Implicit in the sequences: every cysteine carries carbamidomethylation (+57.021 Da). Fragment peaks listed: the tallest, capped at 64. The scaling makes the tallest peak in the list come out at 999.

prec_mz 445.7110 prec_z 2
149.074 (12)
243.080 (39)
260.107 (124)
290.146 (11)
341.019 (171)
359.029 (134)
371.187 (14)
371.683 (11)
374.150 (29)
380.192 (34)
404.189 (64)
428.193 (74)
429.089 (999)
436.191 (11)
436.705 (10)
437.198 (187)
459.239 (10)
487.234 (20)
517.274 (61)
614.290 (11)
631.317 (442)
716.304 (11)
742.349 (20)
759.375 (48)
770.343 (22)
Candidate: MQNLNDR
Chance of being right: 0.99
Could also be: none found
Modifications: none
Formula: C34H59N13O13S
Monoisotopic mass: 889.4076 Da
Precursor mass error: -0.2 ppm
Explained intensity: 44%
Bonds covered: 6 of 6
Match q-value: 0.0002
Cleavage: one end was not made by the enzyme
Order not shown by the fragments: none
Fragment annotation: 243.08 -> b2-NH3, 260.11 -> b2, 290.15 -> y2, 371.19 -> y6-H2O(2+), 374.15 -> b3, 380.19 -> y6(2+), 404.19 -> y3, 436.71 -> parent-H2O(2+), 437.20 -> parent-NH3(2+), 459.24 -> a4, 487.23 -> b4, 517.27 -> y4, 614.29 -> y5-NH3, 631.32 -> y5, 716.30 -> b6, 742.35 -> y6-NH3, 759.38 -> y6

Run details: Species: Staphylococcus aureus. Sample details: strain: USA300 JE2; material: cells; medium: tryptic soy agar with 100 mM MgCl2; time: 24 h growth; extract: streptavidin enrichment of probe-labelled proteins. The proteins were cleaved with trypsin. For these measurements the instrument was LTQ Orbitrap and fragmentation was done by CID.